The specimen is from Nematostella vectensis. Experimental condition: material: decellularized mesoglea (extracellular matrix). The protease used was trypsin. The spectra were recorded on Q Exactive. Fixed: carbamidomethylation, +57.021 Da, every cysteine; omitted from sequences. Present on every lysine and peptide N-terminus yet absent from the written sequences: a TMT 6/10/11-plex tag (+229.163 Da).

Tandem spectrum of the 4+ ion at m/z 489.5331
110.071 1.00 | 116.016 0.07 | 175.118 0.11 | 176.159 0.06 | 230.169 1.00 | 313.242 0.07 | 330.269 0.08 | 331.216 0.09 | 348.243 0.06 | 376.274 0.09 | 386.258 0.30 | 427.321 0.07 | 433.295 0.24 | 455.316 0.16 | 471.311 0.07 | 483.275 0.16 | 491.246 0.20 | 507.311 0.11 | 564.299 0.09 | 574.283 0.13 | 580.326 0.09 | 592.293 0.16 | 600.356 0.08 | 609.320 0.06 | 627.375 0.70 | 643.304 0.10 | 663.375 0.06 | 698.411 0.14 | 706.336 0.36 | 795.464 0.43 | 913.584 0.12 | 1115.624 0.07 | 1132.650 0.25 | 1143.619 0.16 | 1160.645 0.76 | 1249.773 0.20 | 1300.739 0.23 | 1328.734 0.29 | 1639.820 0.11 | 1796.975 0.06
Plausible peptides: {"TCTNPKPAHGGK": 0.99}
Modified residues: only the fixed ones; Chemical formula: C76[13C]12H146N21[15N]3O23S; Calculated mass: 1954.1027 Da; Mass error: +0.3 ppm; Matched intensity: 79%; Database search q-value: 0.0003; Measured neutral mass: 1954.103 Da; Order not fixed by the main ion series: P5-K6, H9-G10
Fragment matches:
- 376.274: y1 +K
- 433.295: y2 +G
- 627.375: y4 +HG
- 698.411: y5 +A
- 795.464: y6 +P
- 1249.773: y8 +PK
- 331.216: b1 +T
- 491.246: b2 +C
- 592.293: b3 +T
- 706.336: b4 +N
- 1160.645: b6 +PK
- 1328.734: b8 +PA
- 574.283: b3-H2O
- 1143.619: b6-NH3
- 564.299: a3
- 1132.650: a6
- 1300.739: a8
- 427.321: internal PK-CO
- 455.316: internal PK
- 110.071: imm H
- 230.169: cleaved tag